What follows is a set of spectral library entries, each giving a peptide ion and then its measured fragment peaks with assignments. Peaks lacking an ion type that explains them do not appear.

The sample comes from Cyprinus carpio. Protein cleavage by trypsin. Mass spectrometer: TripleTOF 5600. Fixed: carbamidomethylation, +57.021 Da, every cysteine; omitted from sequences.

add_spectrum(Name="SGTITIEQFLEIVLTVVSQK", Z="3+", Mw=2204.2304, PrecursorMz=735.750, ions=[
    (1332.707, 11, "b12"),
    (1219.597, 28, "b11"),
    (1201.606, 22, "b11-H2O"),
    (1115.650, 20, "y10"),
    (1072.565, 10, "b10-H2O"),
    (986.615, 23, "y9"),
    (977.490, 30, "b9"),
    (959.472, 28, "b9-H2O"),
    (873.537, 77, "y8"),
    (812.424, 9, "b8-H2O"),
    (774.468, 89, "y7"),
    (702.366, 11, "b7"),
    (684.349, 13, "b7-H2O"),
    (661.386, 100, "y6"),
    (560.338, 33, "y5"),
    (555.313, 32, "b6-H2O"),
    (461.273, 41, "y4"),
    (460.238, 12, "b5"),
    (442.231, 15, "b5-H2O"),
    (413.275, 12, "int VLTV"),
    (362.201, 41, "y3"),
    (314.206, 10, "int VLT"),
    (296.195, 15, "int VLT-H2O"),
    (275.167, 10, "y2"),
    (246.112, 20, "b3"),
    (243.135, 18, "int IE"),
    (215.140, 26, "int TI"),
    (120.083, 16, "immonium F")
])
Chance of being right: 99%